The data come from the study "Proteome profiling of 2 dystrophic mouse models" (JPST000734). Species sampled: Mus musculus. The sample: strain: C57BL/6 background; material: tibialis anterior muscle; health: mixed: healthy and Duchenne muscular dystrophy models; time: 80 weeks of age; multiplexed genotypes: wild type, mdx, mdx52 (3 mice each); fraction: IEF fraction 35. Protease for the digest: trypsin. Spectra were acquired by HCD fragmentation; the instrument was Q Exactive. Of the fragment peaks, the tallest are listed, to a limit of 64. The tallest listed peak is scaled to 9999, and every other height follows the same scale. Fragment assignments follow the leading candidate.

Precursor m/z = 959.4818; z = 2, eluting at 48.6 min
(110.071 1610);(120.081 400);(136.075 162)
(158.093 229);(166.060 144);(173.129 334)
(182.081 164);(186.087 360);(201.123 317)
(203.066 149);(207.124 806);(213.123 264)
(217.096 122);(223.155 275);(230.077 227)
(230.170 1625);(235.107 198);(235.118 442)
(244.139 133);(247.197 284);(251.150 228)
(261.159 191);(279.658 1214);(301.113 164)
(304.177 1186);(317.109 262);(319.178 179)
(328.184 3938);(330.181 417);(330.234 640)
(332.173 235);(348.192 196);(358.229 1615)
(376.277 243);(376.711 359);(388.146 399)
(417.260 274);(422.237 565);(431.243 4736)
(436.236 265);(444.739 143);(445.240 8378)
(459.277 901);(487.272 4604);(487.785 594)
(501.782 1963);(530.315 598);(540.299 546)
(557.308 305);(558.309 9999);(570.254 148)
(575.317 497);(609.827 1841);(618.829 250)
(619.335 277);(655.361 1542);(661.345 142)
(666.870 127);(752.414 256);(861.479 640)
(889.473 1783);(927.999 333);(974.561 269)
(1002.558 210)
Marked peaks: 182.081 y1, 358.229 b1, 487.272 b2, 558.309 b3, 655.361 b4, 752.414 b5, 889.473 b6, 1002.558 b7, 501.782 b7 2+, 575.317 b8 2+, 618.829 b9 2+, 235.107 y2-H2O, 540.299 b3-H2O, 609.827 b9-H2O 2+, 330.234 a1, 459.277 a2, 530.315 a3, 861.479 a6, 974.561 a7, 158.093 int. NA-CO, 173.129 int. SI-CO, 186.087 int. NA, 201.123 int. SI, 203.066 int. SD, 207.124 int. PH-CO, 223.155 int. HI-CO, 230.077 int. DN, 235.118 int. PH, 251.150 int. HI, 261.159 int. IF, 301.113 int. DNA, 317.109 int. SDN, 330.181 int. IFS-H2O, 332.173 int. PPH, 348.192 int. IFS, 388.146 int. SDNA, 110.071 immonium H, 120.081 immonium F, 136.075 immonium Y, 230.170 cleaved tag, 619.335 b9 2+ isotope
Assignment: (tmt)-QEAPPHIFSISDNAY
Confidence: confident, 99%
Modifications: a TMT 6/10/11-plex tag on the N-terminus
Matched intensity: 61%
Cleavages seen: 10 of 14
Measured neutral mass: 1916.949 Da